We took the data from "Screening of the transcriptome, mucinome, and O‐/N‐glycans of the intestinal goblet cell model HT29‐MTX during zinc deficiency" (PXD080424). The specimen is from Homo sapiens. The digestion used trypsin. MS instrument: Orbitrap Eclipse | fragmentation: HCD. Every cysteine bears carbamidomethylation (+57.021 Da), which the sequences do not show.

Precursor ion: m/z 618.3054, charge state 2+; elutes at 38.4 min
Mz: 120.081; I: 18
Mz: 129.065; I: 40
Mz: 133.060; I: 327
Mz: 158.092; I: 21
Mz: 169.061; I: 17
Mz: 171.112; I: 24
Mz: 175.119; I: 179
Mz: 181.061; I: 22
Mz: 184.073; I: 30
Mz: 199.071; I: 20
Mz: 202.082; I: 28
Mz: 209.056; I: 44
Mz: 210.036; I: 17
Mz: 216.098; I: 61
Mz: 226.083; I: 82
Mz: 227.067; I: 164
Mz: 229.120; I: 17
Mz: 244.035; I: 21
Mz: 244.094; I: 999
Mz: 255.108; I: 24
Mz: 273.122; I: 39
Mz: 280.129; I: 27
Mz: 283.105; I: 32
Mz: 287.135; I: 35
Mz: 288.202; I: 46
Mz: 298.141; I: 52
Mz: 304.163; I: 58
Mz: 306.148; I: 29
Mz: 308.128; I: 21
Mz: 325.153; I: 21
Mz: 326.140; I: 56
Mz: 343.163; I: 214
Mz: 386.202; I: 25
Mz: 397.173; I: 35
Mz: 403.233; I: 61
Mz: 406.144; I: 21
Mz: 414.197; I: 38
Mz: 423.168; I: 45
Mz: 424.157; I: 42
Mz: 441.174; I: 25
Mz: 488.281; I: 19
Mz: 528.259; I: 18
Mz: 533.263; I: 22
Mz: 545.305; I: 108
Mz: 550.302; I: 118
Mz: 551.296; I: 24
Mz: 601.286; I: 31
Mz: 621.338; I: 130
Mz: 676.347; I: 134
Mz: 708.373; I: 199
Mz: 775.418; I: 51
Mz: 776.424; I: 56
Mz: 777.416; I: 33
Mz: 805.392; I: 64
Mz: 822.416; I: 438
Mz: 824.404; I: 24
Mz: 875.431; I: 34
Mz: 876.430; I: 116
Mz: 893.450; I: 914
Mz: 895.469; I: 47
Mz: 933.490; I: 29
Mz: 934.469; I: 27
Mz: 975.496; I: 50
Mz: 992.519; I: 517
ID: DQVANSAFVER
Match confidence: 99%
Alternative assignments: n/a
Monoisotopic mass: 1234.5942 Da
Bonds covered: 9 of 10
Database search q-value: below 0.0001
Protein: Heat shock protein HSP 90-alpha (HSP90AA1, P07900)
Protein positions: 500-510
Species: Homo sapiens
Observed mass: 1234.596 Da
Annotation:
Mz: 120.081; I: 18; assignment: Imm-F
Mz: 129.065; I: 40; assignment: unassigned
Mz: 133.060; I: 327; assignment: unassigned
Mz: 158.092; I: 21; assignment: y1-17
Mz: 169.061; I: 17; assignment: unassigned
Mz: 171.112; I: 24; assignment: int(VA)
Mz: 175.119; I: 179; assignment: y1
Mz: 181.061; I: 22; assignment: unassigned
Mz: 184.073; I: 30; assignment: int(NS-18)
Mz: 199.071; I: 20; assignment: unassigned
Mz: 202.082; I: 28; assignment: int(NS)
Mz: 209.056; I: 44; assignment: unassigned
Mz: 210.036; I: 17; assignment: unassigned
Mz: 216.098; I: 61; assignment: a2
Mz: 226.083; I: 82; assignment: b2-18
Mz: 227.067; I: 164; assignment: b2-17
Mz: 229.120; I: 17; assignment: int(VE)
Mz: 244.035; I: 21; assignment: unassigned
Mz: 244.094; I: 999; assignment: b2
Mz: 255.108; I: 24; assignment: int(ANS-18)
Mz: 273.122; I: 39; assignment: int(ANS)
Mz: 280.129; I: 27; assignment: unassigned
Mz: 283.105; I: 32; assignment: unassigned
Mz: 287.135; I: 35; assignment: y2-17
Mz: 288.202; I: 46; assignment: unassigned
Mz: 298.141; I: 52; assignment: unassigned
Mz: 304.163; I: 58; assignment: y2
Mz: 306.148; I: 29; assignment: int(SAF)
Mz: 308.128; I: 21; assignment: unassigned
Mz: 325.153; I: 21; assignment: b3-18
Mz: 326.140; I: 56; assignment: b3-17
Mz: 343.163; I: 214; assignment: b3
Mz: 386.202; I: 25; assignment: y3-17
Mz: 397.173; I: 35; assignment: b4-17
Mz: 403.233; I: 61; assignment: y3
Mz: 406.144; I: 21; assignment: unassigned
Mz: 414.197; I: 38; assignment: b4
Mz: 423.168; I: 45; assignment: unassigned
Mz: 424.157; I: 42; assignment: unassigned
Mz: 441.174; I: 25; assignment: unassigned
Mz: 488.281; I: 19; assignment: unassigned
Mz: 528.259; I: 18; assignment: unassigned
Mz: 533.263; I: 22; assignment: unassigned
Mz: 545.305; I: 108; assignment: unassigned
Mz: 550.302; I: 118; assignment: y4
Mz: 551.296; I: 24; assignment: unassigned
Mz: 601.286; I: 31; assignment: unassigned
Mz: 621.338; I: 130; assignment: y5
Mz: 676.347; I: 134; assignment: unassigned
Mz: 708.373; I: 199; assignment: y6
Mz: 775.418; I: 51; assignment: unassigned
Mz: 776.424; I: 56; assignment: unassigned
Mz: 777.416; I: 33; assignment: unassigned
Mz: 805.392; I: 64; assignment: y7-17
Mz: 822.416; I: 438; assignment: y7
Mz: 824.404; I: 24; assignment: unassigned
Mz: 875.431; I: 34; assignment: y8-18
Mz: 876.430; I: 116; assignment: y8-17
Mz: 893.450; I: 914; assignment: y8
Mz: 895.469; I: 47; assignment: unassigned
Mz: 933.490; I: 29; assignment: unassigned
Mz: 934.469; I: 27; assignment: unassigned
Mz: 975.496; I: 50; assignment: y9-17
Mz: 992.519; I: 517; assignment: y9